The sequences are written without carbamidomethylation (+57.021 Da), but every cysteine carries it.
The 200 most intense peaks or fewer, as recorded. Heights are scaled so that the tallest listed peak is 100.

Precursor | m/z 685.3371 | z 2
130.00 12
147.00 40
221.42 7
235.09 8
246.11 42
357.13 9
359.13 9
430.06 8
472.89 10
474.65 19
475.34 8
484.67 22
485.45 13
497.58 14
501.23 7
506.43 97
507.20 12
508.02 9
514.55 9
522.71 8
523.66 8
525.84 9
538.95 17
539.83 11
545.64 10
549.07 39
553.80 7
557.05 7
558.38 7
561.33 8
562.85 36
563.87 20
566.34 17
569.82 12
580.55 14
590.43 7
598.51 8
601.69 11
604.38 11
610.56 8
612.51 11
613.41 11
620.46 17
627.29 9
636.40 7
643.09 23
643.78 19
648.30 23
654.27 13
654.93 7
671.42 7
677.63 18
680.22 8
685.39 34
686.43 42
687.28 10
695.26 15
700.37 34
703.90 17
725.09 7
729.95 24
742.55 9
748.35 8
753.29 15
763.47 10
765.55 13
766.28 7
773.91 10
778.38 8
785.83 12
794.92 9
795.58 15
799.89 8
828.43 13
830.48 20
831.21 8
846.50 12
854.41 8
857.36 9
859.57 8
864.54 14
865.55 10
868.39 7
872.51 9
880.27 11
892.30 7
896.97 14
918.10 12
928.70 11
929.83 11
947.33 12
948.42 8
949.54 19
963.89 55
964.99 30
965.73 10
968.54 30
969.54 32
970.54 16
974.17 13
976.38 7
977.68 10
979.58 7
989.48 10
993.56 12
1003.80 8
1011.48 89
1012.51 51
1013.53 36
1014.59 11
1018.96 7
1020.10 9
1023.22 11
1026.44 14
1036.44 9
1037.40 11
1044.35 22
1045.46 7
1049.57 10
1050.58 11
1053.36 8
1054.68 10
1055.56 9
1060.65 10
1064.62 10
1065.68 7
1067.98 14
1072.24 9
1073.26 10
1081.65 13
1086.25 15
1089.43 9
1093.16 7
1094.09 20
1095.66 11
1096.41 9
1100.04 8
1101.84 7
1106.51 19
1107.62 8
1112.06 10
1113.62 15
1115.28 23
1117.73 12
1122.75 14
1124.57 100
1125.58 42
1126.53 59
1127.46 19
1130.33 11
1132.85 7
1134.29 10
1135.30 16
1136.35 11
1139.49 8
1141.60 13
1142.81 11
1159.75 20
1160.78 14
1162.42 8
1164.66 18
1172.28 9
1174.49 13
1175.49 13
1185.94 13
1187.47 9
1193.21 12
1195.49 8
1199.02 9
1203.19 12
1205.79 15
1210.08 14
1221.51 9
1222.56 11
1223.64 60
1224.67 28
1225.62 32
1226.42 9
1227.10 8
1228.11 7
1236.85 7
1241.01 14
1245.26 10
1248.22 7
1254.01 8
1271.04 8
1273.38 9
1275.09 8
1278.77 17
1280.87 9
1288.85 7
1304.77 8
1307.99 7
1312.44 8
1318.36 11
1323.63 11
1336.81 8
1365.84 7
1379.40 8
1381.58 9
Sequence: FSADKVDTM[Oxidation]IVQ, 99%
Modified residues: oxidation on M9
Elemental formula: C59H96N14O21S
Precursor mass error: +0.1 ppm
Matched intensity: 23%
Cleavages seen: 8 of 11
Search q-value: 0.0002
Stretches of unproven order: K5-V6, D7-M9
Annotation: b10 = 1124.57, b9^2 or y4 = 506.43, b9 = 1011.48, b11 = 1223.64, b9+i = 1012.51, y2 = 246.11, b10+i = 1125.58, y1 = 147.00, b10^2 = 562.85, b11+i = 1224.67, b6 = 648.30, b10-18 = 1106.51, y8 = 949.54, y1-17 = 130.00, y11 = 1222.56, y9 = 1064.62, y3 = 359.13, b2 = 235.09, y9+i = 1065.68

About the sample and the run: The origin of the sample is Homo sapiens. The sample: strain: HEK293 Flp-In T-REx; material: centrosome-nucleus complexes; extract: streptavidin pull-down (BioID). The sample was digested using trypsin. The spectra come from Orbitrap Fusion, and fragmentation was by CID. Fragment tolerance: 0.5 m/z.